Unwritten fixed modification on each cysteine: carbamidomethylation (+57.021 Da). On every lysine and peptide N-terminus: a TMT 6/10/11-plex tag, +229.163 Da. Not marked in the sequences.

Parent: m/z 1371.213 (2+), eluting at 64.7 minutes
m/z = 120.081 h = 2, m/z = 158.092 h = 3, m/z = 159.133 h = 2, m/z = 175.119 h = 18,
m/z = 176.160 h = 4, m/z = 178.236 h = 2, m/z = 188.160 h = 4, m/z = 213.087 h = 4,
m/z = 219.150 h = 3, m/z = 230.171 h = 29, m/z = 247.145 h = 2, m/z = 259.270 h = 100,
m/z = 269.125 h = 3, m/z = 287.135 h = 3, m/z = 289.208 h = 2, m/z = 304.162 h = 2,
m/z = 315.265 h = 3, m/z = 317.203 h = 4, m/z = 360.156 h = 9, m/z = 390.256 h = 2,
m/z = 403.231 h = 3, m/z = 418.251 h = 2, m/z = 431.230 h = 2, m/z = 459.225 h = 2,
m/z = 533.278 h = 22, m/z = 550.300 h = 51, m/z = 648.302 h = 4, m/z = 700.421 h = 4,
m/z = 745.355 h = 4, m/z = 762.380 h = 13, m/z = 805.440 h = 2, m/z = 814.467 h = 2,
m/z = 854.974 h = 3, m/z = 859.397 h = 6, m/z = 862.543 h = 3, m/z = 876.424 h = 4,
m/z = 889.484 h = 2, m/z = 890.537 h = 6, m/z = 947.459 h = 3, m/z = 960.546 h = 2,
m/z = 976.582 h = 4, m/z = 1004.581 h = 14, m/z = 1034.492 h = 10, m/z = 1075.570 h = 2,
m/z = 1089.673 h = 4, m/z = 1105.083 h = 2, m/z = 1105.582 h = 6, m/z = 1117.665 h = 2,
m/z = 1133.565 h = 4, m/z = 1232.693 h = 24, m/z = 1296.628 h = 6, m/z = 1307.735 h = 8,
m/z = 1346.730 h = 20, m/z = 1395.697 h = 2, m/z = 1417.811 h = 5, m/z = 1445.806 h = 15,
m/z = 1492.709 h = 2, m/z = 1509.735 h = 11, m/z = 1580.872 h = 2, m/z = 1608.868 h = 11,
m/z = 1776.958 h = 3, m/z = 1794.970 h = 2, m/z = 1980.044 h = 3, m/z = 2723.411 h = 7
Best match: STDKNIDNVYVSANPDFVER - very strong, 99%
Share of listed intensity explained: 70%
Bonds covered: 18 of 19
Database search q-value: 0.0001
From protein: Probable spore germination lipoprotein YhcN (yhcN, P54598)
Residues: 137-156
Stretches of unproven order: P15-D16
Fragment annotation:
m/z 175.119: y1
m/z 304.162: y2
m/z 403.231: y3
m/z 550.300: y4
m/z 762.380: y6
m/z 876.424: y7
m/z 947.459: y8
m/z 1034.492: y9
m/z 1133.565: y10
m/z 1296.628: y11
m/z 1395.697: y12
m/z 1509.735: y13
m/z 1105.083: y17 2+
m/z 317.203: b1
m/z 418.251: b2
m/z 533.278: b3
m/z 890.537: b4
m/z 1004.581: b5
m/z 1117.665: b6
m/z 1232.693: b7
m/z 1346.730: b8
m/z 1445.806: b9
m/z 1608.868: b10
m/z 1794.970: b12
m/z 1980.044: b14
m/z 158.092: y1-NH3
m/z 287.135: y2-NH3
m/z 648.302: y5-NH3
m/z 745.355: y6-NH3
m/z 859.397: y7-NH3
m/z 1492.709: y13-NH3
m/z 1776.958: b12-H2O
m/z 289.208: a1
m/z 390.256: a2
m/z 862.543: a4
m/z 976.582: a5
m/z 1089.673: a6
m/z 1417.811: a9
m/z 1580.872: a10
m/z 213.087: int. PD
m/z 219.150: int. FV-CO
m/z 247.145: int. FV
m/z 360.156: int. PDF
m/z 459.225: int. PDFV
m/z 700.421: int. DKNI
m/z 120.081: F immonium
m/z 230.171: cleaved tag

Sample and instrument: Source species: Bacillus subtilis PY79. Conditions of this sample: strain: PY79; material: mature spores; extract: high pH reversed-phase peptide fraction; fraction: 3. Protease used: trypsin. Data were collected on Orbitrap Fusion.